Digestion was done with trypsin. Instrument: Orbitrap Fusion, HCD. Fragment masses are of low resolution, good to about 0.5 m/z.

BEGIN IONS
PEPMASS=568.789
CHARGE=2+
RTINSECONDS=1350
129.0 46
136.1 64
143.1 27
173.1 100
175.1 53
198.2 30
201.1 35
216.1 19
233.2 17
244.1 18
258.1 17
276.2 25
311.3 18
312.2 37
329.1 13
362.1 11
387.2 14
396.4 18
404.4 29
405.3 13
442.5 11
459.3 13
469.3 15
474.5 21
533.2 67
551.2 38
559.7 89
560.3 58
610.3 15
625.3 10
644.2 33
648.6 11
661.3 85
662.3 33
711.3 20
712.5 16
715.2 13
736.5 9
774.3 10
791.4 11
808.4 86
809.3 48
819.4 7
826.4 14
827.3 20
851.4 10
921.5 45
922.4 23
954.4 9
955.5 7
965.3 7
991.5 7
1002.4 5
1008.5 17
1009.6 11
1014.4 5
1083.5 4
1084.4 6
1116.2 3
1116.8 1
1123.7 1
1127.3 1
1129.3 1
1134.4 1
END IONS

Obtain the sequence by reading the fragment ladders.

A neutral mass of 1135.563 Da follows from the precursor at m/z 568.789 with charge 2+.

For the y series, read from the C-terminus and start from water plus a proton (19.018):
y1 175.1: +156.1 = R
y2 276.2: +101.1 = T
y3 404.4: +128.2 = K/Q
y4 533.2: +128.8 = E
y5 661.3: +128.1 = K/Q
y6 808.4: +147.1 = F
y7 921.5: +113.1 = L/I
y8 1008.5: +87.0 = S
MH+ exceeds the last y ion by 128.1, corresponding to K/Q

The b series goes from the N-terminus, and its starting value is a proton (1.007):
b2 216.1: +215.1 = possibly K/Q + S, or N + T
b3 329.1: +113.0 = L/I

It matches QSLFQEQTR, which is 1135.562 Da by calculation. The steps do not tell L from I or K from Q, so the letters chosen there are not shown by the ladders.

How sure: 99%
What each peak is: y(1) (175.1) | b(2) (216.1) | y(2)-H2O or y(4)-H2O^2+ (258.1) | y(2) (276.2) | b(3)-H2O (311.3) | b(3)-NH3 (312.2) | b(3) (329.1) | y(3)-NH3 (387.2) | y(3) (404.4) | b(4)-NH3 (459.3) | y(4) (533.2) | p-H2O^2+ (559.7) | y(5) (661.3) | y(5) iso1 (662.3) | y(6)-NH3 (791.4) | y(6) (808.4) | y(6) iso1 (809.3) | y(7) (921.5) | y(7) iso1 (922.4) | y(8)-NH3 (991.5) | y(8) (1008.5) | y(8) iso1 (1009.6)